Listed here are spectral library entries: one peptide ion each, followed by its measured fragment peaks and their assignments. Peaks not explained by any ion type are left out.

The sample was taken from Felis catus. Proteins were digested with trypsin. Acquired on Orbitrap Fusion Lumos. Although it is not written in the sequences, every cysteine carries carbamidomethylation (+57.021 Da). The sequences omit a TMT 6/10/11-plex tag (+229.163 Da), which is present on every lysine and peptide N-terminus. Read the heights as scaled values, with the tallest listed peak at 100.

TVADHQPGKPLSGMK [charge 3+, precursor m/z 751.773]
110.071, 32 <H immonium>
230.170, 96 <cleaved tag>
376.275, 30 <y1>
430.285, 27 <b2>
473.329, 17 <a3>
564.337, 15 <y3>
616.350, 54 <b4>
651.368, 25 <y4>
686.922, 100 <y9^2>
696.904, 46 <b9^2>
753.409, 24 <b5>
819.479, 24 <y11^2>
861.504, 66 <y6>
881.467, 33 <b6>
1372.823, 29 <y9>
Match probability: 99%